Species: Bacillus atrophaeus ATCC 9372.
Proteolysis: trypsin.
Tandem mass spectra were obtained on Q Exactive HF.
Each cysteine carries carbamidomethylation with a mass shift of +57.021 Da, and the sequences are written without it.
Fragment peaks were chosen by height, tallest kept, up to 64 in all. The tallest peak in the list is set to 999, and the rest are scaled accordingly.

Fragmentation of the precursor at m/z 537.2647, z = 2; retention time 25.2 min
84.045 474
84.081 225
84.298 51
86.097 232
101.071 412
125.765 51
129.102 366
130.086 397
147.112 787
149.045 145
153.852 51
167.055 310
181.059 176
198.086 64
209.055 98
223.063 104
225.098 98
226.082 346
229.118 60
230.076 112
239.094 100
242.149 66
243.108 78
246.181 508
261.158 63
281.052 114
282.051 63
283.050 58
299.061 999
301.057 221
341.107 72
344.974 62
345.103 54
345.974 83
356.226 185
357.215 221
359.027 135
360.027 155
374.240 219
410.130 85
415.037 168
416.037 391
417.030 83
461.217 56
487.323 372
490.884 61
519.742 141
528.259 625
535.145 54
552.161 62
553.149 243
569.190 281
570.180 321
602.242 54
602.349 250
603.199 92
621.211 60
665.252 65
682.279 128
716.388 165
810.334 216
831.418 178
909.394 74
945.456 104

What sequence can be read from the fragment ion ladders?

Since the precursor at m/z 537.2647 has charge 2+, its neutral mass is 1072.515 Da.

The y series goes from the C-terminus, and its starting value is water plus a proton (19.018):
y1 147.112: +128.094 = K
y2 246.181: +99.069 = V
y3 374.240: +128.059 = Q
y4 487.323: +113.083 = L/I
y5 602.349: +115.026 = D
y6 716.388: +114.039 = N
y7 831.418: +115.030 = D
y8 945.456: +114.038 = N
MH+ minus the last y ion: 128.07 = Q

The matching peptide is QNDNDIQVK; 1072.515 Da is its calculated mass. The steps do not tell L from I, so the letters chosen there are not shown by the ladders.

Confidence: 99%
Interpreted peaks: 84.045 -> imm Q-NH3; 84.081 -> imm K-NH3; 86.097 -> imm L/I; 101.071 -> a(1); 129.102 -> y(1)-H2O; 130.086 -> y(1)-NH3; 147.112 -> y(1); 225.098 -> b(2)-H2O; 226.082 -> b(2)-NH3; 229.118 -> internal DI; 230.076 -> internal ND; 242.149 -> internal IQ; 243.108 -> b(2); 246.181 -> y(2); 341.107 -> b(3)-NH3; 345.103 -> internal DND; 356.226 -> y(3)-H2O; 357.215 -> y(3)-NH3; 374.240 -> y(3); 487.323 -> y(4); 528.259 -> precursor-H2O++; 569.190 -> b(5)-H2O; 570.180 -> b(5)-NH3; 602.349 -> y(5); 682.279 -> b(6)-H2O; 716.388 -> y(6); 810.334 -> b(7)-H2O; 831.418 -> y(7); 945.456 -> y(8)